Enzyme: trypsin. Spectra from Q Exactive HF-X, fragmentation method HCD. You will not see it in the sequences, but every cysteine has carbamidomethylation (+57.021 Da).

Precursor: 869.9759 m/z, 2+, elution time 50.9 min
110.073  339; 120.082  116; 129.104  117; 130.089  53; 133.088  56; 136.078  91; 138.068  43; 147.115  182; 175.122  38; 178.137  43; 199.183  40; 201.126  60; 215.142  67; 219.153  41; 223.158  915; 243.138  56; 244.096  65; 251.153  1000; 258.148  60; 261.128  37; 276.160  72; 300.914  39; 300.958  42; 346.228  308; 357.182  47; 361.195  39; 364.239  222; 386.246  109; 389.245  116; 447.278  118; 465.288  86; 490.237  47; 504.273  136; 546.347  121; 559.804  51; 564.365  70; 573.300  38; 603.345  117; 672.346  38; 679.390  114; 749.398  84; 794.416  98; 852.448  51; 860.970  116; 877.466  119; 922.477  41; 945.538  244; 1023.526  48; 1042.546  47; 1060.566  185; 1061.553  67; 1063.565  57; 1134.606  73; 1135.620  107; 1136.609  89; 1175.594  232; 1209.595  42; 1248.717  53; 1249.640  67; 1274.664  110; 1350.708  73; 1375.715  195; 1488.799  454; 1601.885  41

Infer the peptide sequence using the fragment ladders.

With a charge of 2+, the precursor at m/z 869.9759 amounts to 1737.937 Da as a neutral molecule.

y ladder from the C-terminus, baseline water + proton = 19.018:
y1 147.115: +128.097 = K
y2 276.160: +129.045 = E
y3 389.245: +113.085 = L/I
y4 504.273: +115.028 = D
y5 603.345: +99.072 = V
y ion 945.538: +342.193 = a gap consistent with R + W
y ion 1060.566: +115.028 = tentatively D
y ion 1175.594: +115.028 = D
y ion 1274.664: +99.070 = V
y ion 1375.715: +101.051 = T
y ion 1488.799: +113.084 = L/I
y ion 1601.885: +113.086 = L/I
MH+ exceeds the last y ion by 137.06, corresponding to H

b series | from N-terminus | start H+ (1.007):
b2 251.153: +250.146 = a gap consistent with H + L/I
b3 364.239: +113.086 = L/I
b4 465.288: +101.049 = T
b6 679.390: +214.102 = a gap consistent with D + V
b7 794.416: +115.026 = tentatively D
b ion 922.477: +128.061 = a gap consistent with Q, or A + G
b ion 1023.526: +101.049 = T
b ion 1136.609: +113.083 = L/I
b ion 1350.708: +214.099 = a gap consistent with D + V
From the final b ion to the full peptide (MH+, water subtracted): 370.23 = a gap of unknown composition

Together the steps give HLLTVD[115.026 Da][128.061 Da]TLVDLEK, with each open stretch written as its mass. L stands for leucine or isoleucine, which have the same mass.

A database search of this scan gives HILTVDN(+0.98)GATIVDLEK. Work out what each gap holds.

The gap of 115.026 is N(+0.98), calculated 115.027.
The gap of 128.061 is GA, calculated 128.059.
Its calculated mass is 1737.915 Da, and the precursor gives 1737.937.

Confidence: 99%
Interpreted peaks: Imm-H at 110.073 | y1-H2O+ at 129.104 | y1-NH3+ at 130.089 | y1+ at 147.115 | internal TV at 201.126 | internal LT at 215.142 | a2+ at 223.158 | internal LE at 243.138 | internal N(+0.98)GA at 244.096 | b2+ at 251.153 | y2-H2O+ at 258.148 | y2+ at 276.160 | b3-H2O+ at 346.228 | b3+ at 364.239 | y3+ at 389.245 | b4-H2O+ at 447.278 | b4+ at 465.288 | y4+ at 504.273 | b5-H2O+ at 546.347 | b11-H2O++ at 559.804 | y5+ at 603.345 | b6+ at 679.390 | b7+ at 794.416 | precursor-H2O++ at 860.970 | b9+ at 922.477 | y9+ at 945.538 | b10+ at 1023.526 | y10-H2O+ at 1042.546 | y10+ at 1060.566 | b11+ at 1136.609 | y11+ at 1175.594 | y12+ at 1274.664 | b13+ at 1350.708 | y13+ at 1375.715 | y14+ at 1488.799 | y15+ at 1601.885